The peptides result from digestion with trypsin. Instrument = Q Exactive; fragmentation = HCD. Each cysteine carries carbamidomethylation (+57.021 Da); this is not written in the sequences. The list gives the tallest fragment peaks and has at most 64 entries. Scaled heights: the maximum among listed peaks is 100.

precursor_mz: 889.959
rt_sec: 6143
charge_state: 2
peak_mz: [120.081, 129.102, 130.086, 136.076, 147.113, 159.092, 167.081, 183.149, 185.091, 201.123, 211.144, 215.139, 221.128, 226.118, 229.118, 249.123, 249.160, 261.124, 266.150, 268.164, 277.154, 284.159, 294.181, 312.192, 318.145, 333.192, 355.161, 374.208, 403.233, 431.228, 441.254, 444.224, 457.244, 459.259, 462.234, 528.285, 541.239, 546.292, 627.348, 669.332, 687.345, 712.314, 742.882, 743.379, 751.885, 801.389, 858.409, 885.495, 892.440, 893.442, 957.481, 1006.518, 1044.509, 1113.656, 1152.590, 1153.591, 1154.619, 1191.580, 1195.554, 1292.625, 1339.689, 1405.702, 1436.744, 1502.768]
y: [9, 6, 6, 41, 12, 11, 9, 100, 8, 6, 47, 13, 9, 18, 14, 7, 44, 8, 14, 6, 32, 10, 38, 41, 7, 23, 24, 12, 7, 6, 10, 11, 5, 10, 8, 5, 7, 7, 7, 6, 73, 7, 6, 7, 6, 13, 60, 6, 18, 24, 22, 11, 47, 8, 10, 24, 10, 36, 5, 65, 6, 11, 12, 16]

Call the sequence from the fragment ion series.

In neutral form, the 2+ precursor at m/z 889.959 has a mass of 1777.903 Da.

The y series goes from the C-terminus, and its starting value is water plus a proton (19.018):
y1 147.113: +128.095 = K
y2 333.192: +186.079 = W
y3 462.234: +129.042 = E
y5 687.345: +225.111 = a gap that could be P + Q
y6 801.389: +114.044 = N
y7 858.409: +57.020 = G
y8 957.481: +99.072 = V
y9 1044.509: +87.028 = S
y10 1191.580: +147.071 = F
y11 1292.625: +101.045 = T
y12 1405.702: +113.077 = L/I
y13 1502.768: +97.066 = P
Whole peptide (MH+) minus the last y ion: 276.14 = a gap that could be L/I + Y

b series, N-terminal end first, starting from the mass of a proton (1.007):
b2 277.154: +276.147 = a gap that could be L/I + Y
b3 374.208: +97.054 = P

Putting the steps together: {276.147}PLTFSVGN{225.111}EWK. This is not a full sequence. L is written for L/I.

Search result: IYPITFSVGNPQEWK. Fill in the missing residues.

276.147 = IY (calculated 276.147)
225.111 = PQ (calculated 225.111)
Calculated mass 1777.904 Da; observed 1777.903 Da.

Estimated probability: 99%
What each peak is:
  147.113 y1
  333.192 y2
  462.234 y3
  687.345 y5
  801.389 y6
  858.409 y7
  957.481 y8
  1044.509 y9
  1191.580 y10
  1292.625 y11
  1405.702 y12
  1502.768 y13
  751.885 y13^2
  277.154 b2
  374.208 b3
  129.102 y1-H2O
  130.086 y1-NH3
  444.224 y3-H2O
  669.332 y5-H2O
  742.882 y13-H2O^2
  743.379 y13-NH3^2
  249.160 a2
  183.149 PI-CO internal
  211.144 PI internal
  215.139 IT internal
  221.128 TF-CO internal
  226.118 PQ internal
  249.123 TF internal
  261.124 YP internal
  294.181 PIT-H2O internal
  312.192 PIT internal
  355.161 PQE internal
  459.259 PITF internal
  541.239 PQEW internal
  546.292 PITFS internal
  120.081 F immonium
  136.076 Y immonium
  159.092 W immonium